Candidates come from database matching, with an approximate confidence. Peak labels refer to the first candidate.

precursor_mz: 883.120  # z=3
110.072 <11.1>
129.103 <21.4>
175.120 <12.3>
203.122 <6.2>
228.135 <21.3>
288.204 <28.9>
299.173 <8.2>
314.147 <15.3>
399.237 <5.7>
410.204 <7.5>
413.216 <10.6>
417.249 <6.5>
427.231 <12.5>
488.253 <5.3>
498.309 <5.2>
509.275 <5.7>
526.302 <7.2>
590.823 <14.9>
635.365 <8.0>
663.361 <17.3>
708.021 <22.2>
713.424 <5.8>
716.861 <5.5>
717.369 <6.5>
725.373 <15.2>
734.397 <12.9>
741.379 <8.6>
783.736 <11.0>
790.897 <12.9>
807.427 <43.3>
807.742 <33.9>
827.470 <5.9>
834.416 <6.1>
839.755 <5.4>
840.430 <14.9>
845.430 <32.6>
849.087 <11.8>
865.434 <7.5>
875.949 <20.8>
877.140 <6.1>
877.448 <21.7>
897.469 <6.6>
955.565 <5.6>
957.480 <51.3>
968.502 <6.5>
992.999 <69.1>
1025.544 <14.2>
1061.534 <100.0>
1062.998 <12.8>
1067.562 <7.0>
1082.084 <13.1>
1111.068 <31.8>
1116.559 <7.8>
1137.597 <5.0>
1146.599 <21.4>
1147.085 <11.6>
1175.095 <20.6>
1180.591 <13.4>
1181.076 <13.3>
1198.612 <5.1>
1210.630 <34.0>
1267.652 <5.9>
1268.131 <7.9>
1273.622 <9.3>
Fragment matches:
| m/z | ion |
|---|---|
| 175.12 | y1 |
| 288.20 | y2 |
| 417.25 | y3 |
| 590.82 | y9^2+ |
| 725.37 | y12^2+ |
| 790.90 | y13^2+ |
| 840.43 | y14^2+ |
| 875.95 | y15^2+ |
| 957.48 | y16^2+ |
| 993.00 | y17^2+ |
| 1061.53 | y18^2+ |
| 1111.07 | y19^2+ |
| 1175.10 | y21^2+ |
| 783.74 | y21^3+ |
| 845.43 | y23^3+ |
| 228.14 | b2 |
| 299.17 | b3 |
| 427.23 | b5 |
| 526.30 | b6 |
| 663.36 | b7 |
| 734.40 | b8 |
| 897.47 | b9 |
| 968.50 | b10 |
| 1067.56 | b11 |
| 1198.61 | b12 |
| 1180.59 | b22^2+ |
| 399.24 | y3-18 |
| 716.86 | y12-17^2+ |
| 410.20 | b5-17 |
| 509.28 | b6-17 |
| 717.37 | b8-17 |
| 498.31 | a6 |
| 635.37 | a7 |
| 877.45 | precursor-17^3+ |
| 314.15 | internal NAGA |
| 110.07 | imm(H) |
ID: INAGAVHAYAVMPGDRTTYLEELR
Certainty: 99%
PTMs: none
Molecular formula: C116H183N33O36S
Calculated monoisotopic mass: 2646.3224 Da
Matched intensity: 64%
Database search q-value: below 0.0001
Protein match: Predicted 3-dehydroquinate synthase (DVU_0461, Q72EV7)
Location: 206-229
Organism: Nitratidesulfovibrio vulgaris
Measured neutral mass: 2646.338 Da
Order not shown by the fragments: G4-A5, P13-D15, R16-E21

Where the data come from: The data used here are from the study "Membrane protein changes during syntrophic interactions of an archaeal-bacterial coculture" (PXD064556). Organisms in this study: Nitratidesulfovibrio vulgaris str. Hildenborough and Methanococcus maripaludis S2. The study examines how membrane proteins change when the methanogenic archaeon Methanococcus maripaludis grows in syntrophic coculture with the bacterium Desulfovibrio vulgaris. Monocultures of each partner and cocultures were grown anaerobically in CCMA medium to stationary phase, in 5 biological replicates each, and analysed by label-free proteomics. Conditions of this sample: material: whole cells; medium: CCMA medium, anaerobic, 37 °C; time: stationary phase. The proteins had been digested by trypsin. The peptide ions were fragmented by HCD; the mass spectrometer was Orbitrap Exploris 480.